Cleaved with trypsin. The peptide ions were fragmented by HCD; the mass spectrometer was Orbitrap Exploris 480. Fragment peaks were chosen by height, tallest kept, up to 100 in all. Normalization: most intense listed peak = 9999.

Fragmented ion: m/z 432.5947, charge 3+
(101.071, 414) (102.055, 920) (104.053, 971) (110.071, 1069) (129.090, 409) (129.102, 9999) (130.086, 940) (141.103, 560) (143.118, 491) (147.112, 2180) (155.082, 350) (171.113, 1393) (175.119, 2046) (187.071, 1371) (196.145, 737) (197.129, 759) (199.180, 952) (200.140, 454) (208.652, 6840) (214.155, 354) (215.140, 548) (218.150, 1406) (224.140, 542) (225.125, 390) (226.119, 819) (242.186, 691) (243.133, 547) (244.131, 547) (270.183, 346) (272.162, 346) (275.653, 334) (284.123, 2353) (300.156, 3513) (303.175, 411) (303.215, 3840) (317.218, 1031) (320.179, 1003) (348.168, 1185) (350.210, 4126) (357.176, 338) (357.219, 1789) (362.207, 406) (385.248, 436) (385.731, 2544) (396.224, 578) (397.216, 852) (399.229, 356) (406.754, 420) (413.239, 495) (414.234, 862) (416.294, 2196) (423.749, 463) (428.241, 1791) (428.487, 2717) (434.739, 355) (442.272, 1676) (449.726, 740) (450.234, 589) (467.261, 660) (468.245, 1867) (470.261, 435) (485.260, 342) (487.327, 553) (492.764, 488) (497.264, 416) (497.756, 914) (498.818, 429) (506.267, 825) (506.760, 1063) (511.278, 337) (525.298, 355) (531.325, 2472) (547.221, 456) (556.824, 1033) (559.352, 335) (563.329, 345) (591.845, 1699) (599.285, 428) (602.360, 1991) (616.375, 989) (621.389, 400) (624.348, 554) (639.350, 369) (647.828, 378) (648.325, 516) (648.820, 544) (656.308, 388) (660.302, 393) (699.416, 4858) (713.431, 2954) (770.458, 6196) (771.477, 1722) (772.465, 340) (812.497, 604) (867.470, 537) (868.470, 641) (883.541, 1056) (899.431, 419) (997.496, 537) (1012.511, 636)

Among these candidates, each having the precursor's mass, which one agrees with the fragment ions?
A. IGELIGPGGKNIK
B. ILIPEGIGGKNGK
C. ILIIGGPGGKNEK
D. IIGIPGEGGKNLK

Which one? A, IGELIGPGGKNIK.

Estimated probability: 0.99
Peak labels: y1-H2O at 129.102 | y8 at 770.458 | b3 at 300.156 | y7 at 713.431 | y8²⁺ at 385.731 | y1 at 147.112 | y7²⁺ at 357.219 | y12²⁺ at 591.845 | y9²⁺ at 442.272 | b2 at 171.113 | y9 at 883.541 | y6 at 616.375 | y1-NH3 at 130.086 | immonium E at 102.055 | y2-H2O at 242.186 | b4 at 413.239 | a2 at 143.118 | a4 at 385.248 | y10²⁺ at 498.818 | a3 at 272.162 | y11²⁺ at 563.329 | y5 at 559.352
Likely co-fragmented peptide: QLKDMGDKLPADLKR (4+, m/z 432.74): y1 at 175.119 | y2 at 303.215 | y4 at 531.325 | y5 at 602.360 | y6 at 699.416 | y7 at 812.497